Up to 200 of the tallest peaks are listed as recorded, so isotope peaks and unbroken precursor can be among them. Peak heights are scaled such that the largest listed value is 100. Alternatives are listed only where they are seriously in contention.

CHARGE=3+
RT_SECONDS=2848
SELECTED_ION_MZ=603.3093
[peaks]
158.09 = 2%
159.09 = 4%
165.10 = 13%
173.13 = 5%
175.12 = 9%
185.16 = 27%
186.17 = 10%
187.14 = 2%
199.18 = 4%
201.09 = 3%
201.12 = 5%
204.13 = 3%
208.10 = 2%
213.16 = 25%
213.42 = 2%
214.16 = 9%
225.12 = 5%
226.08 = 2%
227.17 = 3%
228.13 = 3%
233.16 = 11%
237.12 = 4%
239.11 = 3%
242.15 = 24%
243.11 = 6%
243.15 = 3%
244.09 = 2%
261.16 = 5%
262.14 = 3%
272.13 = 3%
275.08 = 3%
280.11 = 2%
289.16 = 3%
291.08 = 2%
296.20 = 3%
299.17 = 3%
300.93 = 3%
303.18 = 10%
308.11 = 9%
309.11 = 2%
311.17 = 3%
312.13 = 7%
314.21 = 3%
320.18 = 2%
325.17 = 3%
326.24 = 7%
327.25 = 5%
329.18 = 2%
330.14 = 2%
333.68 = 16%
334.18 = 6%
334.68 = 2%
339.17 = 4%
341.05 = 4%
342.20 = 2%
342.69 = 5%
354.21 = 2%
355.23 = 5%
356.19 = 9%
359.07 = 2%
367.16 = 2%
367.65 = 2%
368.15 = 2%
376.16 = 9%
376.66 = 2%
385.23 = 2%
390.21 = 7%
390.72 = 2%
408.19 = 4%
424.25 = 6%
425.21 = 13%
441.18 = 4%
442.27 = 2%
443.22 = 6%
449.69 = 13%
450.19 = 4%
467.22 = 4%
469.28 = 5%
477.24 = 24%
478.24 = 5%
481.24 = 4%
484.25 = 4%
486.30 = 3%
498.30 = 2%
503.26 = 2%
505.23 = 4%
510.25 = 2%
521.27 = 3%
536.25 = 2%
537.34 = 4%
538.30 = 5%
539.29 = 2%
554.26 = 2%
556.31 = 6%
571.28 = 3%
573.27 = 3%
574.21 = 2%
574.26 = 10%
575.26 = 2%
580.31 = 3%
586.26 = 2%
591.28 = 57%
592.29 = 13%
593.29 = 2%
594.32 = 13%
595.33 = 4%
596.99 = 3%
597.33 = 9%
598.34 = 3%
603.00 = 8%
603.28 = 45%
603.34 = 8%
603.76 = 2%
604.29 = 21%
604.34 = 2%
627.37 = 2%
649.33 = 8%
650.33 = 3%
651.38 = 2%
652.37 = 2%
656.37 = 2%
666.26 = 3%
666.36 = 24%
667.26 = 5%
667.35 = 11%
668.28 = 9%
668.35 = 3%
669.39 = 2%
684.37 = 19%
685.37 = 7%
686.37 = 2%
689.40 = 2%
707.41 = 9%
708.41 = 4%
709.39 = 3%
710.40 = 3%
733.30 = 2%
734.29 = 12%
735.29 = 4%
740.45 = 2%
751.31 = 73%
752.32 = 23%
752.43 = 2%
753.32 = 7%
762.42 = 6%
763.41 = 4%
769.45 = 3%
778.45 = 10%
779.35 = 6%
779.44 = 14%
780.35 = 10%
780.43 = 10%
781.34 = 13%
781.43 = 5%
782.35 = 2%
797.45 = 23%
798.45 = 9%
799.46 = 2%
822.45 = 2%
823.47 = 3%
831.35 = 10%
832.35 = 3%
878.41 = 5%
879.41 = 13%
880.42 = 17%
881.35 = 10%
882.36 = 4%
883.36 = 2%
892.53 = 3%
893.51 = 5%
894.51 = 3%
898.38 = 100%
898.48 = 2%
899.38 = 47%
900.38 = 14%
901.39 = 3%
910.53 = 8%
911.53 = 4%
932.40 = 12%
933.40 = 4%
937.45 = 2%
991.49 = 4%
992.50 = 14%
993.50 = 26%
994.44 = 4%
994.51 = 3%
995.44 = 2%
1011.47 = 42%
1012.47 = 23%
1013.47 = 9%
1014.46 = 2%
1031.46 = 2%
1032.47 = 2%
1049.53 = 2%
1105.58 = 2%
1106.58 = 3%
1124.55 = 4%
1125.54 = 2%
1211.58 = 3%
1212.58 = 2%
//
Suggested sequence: unassigned
Precursor neutral mass: 1806.906 Da

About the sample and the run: Sample details: organism: Botrytis cinerea; strain: B05.10; material: mycelium; genotype: wild type; medium: YEPD; extract: anti-lactyllysine enriched tryptic peptides. The digestion used trypsin. Fragmentation by HCD; spectra measured on Q Exactive HF.